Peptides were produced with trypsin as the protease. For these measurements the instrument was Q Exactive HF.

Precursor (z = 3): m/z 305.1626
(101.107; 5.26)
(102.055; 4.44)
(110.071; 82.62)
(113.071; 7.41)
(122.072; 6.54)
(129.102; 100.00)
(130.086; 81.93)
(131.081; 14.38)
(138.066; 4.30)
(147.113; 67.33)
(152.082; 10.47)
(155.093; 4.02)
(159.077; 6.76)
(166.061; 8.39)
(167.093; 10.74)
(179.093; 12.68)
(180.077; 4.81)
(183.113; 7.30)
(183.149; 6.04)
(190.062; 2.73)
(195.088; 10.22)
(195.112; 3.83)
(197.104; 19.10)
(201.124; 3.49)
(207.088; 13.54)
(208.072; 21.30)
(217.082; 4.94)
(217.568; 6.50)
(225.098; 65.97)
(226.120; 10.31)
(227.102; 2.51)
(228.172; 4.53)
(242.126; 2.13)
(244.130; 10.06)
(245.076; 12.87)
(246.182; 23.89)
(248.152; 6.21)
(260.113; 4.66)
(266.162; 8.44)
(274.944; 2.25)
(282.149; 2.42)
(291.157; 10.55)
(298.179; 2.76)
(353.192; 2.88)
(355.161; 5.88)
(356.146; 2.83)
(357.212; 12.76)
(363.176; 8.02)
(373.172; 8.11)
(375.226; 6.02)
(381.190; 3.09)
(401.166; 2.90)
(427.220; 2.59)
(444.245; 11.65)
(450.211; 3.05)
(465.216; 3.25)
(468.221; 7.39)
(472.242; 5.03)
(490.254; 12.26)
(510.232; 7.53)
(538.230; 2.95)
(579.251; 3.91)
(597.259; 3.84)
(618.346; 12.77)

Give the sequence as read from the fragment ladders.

The precursor at m/z 305.1626, charge 3+, has a neutral mass of 912.466 Da.

Reading the y ions from the C-terminus, with water plus a proton (19.018) as the start:
y1 147.113: +128.095 = K
y2 246.182: +99.069 = V
y3 375.226: +129.044 = E
y4 490.254: +115.028 = D
y5 618.346: +128.092 = K
Gap between the last y ion and the whole peptide (MH+): 295.13 = residues not identified by this step

The steps fix <gap 295.13>KDEVK, where a mass stands for residues that they leave open.

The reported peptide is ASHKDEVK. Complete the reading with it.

295.13 Da is ASH, whose residues add up to 295.128.
Its calculated mass is 912.466 Da, and the precursor gives 912.466.

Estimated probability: 99%
Fragment ions: Imm-K 101.107, Imm-E 102.055, Imm-H 110.071, y1-H2O 129.102, y1-NH3 130.086, a2 131.081, y1 147.113, b2 159.077, y2-H2O 228.172, y2 246.182, int SHK 353.192, int KDE-H2O 355.161, y3-H2O 357.212, int KDE 373.172, y3 375.226, int HKD 381.190, int SHKD 468.221, y4-H2O 472.242, y4 490.254, int HKDE 510.232, y5 618.346